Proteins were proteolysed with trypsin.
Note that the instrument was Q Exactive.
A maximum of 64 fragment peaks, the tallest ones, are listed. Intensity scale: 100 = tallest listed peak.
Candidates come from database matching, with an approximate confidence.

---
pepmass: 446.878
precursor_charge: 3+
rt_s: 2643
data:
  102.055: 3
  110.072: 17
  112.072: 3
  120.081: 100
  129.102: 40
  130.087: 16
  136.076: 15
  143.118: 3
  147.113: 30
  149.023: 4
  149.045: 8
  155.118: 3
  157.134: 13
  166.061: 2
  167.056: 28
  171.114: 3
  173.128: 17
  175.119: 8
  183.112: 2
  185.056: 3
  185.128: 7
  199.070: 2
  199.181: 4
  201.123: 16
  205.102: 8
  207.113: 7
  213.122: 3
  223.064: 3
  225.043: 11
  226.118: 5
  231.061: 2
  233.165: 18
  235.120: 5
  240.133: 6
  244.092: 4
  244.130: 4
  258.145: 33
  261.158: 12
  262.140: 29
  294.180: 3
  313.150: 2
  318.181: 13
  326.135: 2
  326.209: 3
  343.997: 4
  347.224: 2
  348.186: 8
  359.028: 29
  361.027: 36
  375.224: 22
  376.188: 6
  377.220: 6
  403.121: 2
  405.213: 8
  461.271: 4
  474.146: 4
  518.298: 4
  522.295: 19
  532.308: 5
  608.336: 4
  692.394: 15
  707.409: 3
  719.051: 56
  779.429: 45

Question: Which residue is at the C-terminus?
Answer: Lysine (K)

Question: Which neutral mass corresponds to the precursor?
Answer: That works out to 1337.612 Da: (m/z − 1.00728) × 3.

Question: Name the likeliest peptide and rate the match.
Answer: DDNEVSFALSNK - 0.99

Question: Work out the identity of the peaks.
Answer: 147.113 is y1 | 261.158 is y2 | 348.186 is y3 | 461.271 is y4 | 532.308 is y5 | 231.061 is b2 | 474.146 is b4 | 129.102 is y1-H2O | 130.087 is y1-NH3 | 244.130 is y2-NH3 | 258.145 is y5-NH3++ | 405.213 is VSFA internal | 102.055 is imm E | 120.081 is imm F
Likely interfering peptide: ISGLFLDK (2+), giving 201.123 is b2 | 262.140 is y2 | 375.224 is y3 | 518.298 is b5 | 522.295 is y4 | 692.394 is y6 | 779.429 is y7